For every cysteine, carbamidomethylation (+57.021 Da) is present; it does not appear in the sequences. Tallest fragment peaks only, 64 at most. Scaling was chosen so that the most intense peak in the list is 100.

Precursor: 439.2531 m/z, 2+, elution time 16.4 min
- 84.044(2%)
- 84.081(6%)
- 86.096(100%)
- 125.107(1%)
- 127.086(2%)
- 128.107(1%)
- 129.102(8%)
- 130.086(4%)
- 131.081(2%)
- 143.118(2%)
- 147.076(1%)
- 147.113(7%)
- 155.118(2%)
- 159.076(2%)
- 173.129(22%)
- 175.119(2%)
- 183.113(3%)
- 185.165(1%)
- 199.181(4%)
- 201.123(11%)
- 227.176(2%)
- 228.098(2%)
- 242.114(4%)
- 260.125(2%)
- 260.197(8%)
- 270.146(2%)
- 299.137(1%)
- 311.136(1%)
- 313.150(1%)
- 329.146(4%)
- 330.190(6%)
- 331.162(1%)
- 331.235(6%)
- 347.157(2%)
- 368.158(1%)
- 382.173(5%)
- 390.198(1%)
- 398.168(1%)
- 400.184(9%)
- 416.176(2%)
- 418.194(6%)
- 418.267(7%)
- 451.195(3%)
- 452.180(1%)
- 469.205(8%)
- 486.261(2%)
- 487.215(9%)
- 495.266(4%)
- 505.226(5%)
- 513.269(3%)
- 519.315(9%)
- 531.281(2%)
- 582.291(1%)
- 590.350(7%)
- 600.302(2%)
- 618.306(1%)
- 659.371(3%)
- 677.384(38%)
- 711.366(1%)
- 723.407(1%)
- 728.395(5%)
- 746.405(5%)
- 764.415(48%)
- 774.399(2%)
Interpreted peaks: 147.113 is y1 +K | 260.197 is y2 +I | 331.235 is y3 +A | 418.267 is y4 +S | 519.315 is y5 +T | 590.350 is y6 +A | 677.384 is y7 +S | 764.415 is y8 +S | 201.123 is b2 +IS | 618.306 is b7 | 129.102 is y1-H2O | 130.086 is y1-NH3 | 659.371 is y7-H2O | 330.190 is y7-H2O^2 | 746.405 is y8-H2O | 183.113 is b2-H2O | 270.146 is b3-H2O | 600.302 is b7-H2O | 173.129 is a2 | 131.081 is int SA-CO | 159.076 is int SA | 242.114 is int SAT-H2O | 260.125 is int SAT | 331.162 is int ATSA | 347.157 is int SSAT | 84.081 is K-NH3 immonium | 86.096 is L/I immonium
Candidates, best first:
1. ISSATSAIK (prob. 99%)
PTMs: none
Error: +0.0 ppm
Share of listed intensity explained: 76%
Bonds covered: 8 of 8
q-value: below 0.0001
Protein: ArsA/GET3 Anion-transporting ATPase-like domain-containing protein (KIW84_064933, A0A9D4WDL9)
Residues: 264-272
Protein's organism: Pisum sativum
Neutral mass: 876.492 Da
Order not fixed by the main ion series: none

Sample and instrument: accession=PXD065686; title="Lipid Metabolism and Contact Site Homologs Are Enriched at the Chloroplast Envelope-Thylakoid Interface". This one is from Lathyrus oleraceus. The study asks how lipids move from the chloroplast envelope to the thylakoid membrane, testing for direct membrane contacts. Pea chloroplast membranes were split into inner envelope and thylakoid fractions and then separated on continuous sucrose gradients. Serial gradient fractions were profiled by proteomics to find proteins enriched in an intermediate-density membrane population. The sample: material: chloroplast membrane fraction; extract: sucrose gradient membrane fraction, in-gel tryptic digest. Proteins were cut into peptides with trypsin. The instrument was Orbitrap Eclipse.